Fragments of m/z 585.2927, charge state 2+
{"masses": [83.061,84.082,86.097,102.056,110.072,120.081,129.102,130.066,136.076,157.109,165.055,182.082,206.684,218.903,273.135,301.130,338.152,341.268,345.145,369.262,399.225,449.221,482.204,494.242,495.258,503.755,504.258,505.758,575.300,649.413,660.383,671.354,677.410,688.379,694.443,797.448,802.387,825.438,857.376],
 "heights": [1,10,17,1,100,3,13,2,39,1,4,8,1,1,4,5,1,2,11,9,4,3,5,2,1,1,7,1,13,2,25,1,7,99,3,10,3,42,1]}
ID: RFAEALHYY
Match probability: 0.99
Modifications: none | Molecular formula: C56H76N14O14 | Calculated monoisotopic mass: 1168.5665 Da | Cleavages seen: 5 of 8 | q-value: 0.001 | Protein match: Protein O-mannosyl-transferase TMTC2 (TMTC2, Q8N394) | Protein's organism: Homo sapiens | Measured neutral mass: 1168.571 Da | Residues whose order the peaks leave open: R1-E4
Labelled peaks: 110.072 imm(H), 688.379 b6, 825.438 b7, 136.076 imm(Y), 660.383 a6, 86.097 imm(L/I), 575.300 b5, 345.145 y2, 797.448 a7, 182.082 y1, 504.258 b4, 301.130 internal HY, 482.204 y3, 273.135 internal HY-28, 120.081 imm(F), 671.354 b6-17, 102.056 imm(E)

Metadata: The sample was prepared from Homo sapiens. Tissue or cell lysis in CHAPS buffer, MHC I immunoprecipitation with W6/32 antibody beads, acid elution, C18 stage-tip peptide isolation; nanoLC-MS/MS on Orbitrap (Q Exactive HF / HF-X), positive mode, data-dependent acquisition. Sample conditions: extract: MHC class I immunoprecipitated peptides. The peptides were not produced by a protease digestion step.